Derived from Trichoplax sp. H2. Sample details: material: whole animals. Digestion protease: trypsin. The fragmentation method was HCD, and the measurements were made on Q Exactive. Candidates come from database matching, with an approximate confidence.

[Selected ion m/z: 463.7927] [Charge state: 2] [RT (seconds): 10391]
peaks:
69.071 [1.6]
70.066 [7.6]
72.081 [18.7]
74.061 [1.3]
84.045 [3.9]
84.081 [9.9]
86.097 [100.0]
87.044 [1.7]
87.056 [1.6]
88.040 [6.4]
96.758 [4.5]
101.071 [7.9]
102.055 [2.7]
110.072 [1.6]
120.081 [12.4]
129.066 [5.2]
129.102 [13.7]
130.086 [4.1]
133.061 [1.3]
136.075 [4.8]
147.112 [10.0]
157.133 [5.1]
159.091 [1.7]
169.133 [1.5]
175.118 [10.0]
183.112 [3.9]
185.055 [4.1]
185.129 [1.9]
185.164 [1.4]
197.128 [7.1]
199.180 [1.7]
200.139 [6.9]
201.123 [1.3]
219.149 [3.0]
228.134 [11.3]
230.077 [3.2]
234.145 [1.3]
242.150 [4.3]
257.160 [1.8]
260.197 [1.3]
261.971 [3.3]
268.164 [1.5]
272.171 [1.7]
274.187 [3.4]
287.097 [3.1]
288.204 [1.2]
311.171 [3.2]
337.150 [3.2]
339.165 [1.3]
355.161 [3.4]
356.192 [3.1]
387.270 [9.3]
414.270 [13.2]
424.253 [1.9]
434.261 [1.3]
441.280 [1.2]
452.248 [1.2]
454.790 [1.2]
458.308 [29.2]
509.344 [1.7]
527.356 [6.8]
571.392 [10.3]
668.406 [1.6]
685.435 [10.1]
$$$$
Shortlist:
- GALNIALVR (prob. 0.99)
Formula: C41H75N13O11; Monoisotopic mass: 925.5709 Da; Mass error: -0.1 ppm; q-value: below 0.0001; From protein: Importin N-terminal domain-containing protein (TRIADDRAFT_18952, B3RLJ6); Protein positions: 165-173; Observed mass: 925.571 Da; Residues whose order the peaks leave open: G1-A2
Labelled peaks:
| m/z | ion |
|---|---|
| 175.118 | y1 |
| 274.187 | y2 |
| 387.270 | y3 |
| 458.308 | y4 |
| 571.392 | y5 |
| 685.435 | y6 |
| 129.066 | b2 |
| 242.150 | b3 |
| 356.192 | b4 |
| 257.160 | y2-NH3 |
| 441.280 | y4-NH3 |
| 668.406 | y6-NH3 |
| 339.165 | b4-NH3 |
| 452.248 | b5-NH3 |
| 101.071 | a2 |
| 454.790 | precursor-H2O 2+ |
| 157.133 | int. AL-CO |
| 185.129 | int. AL |
| 200.139 | int. LN-CO |
| 228.134 | int. LN |
| 72.081 | V immonium |
| 86.097 | L/I immonium |
| 87.056 | N immonium |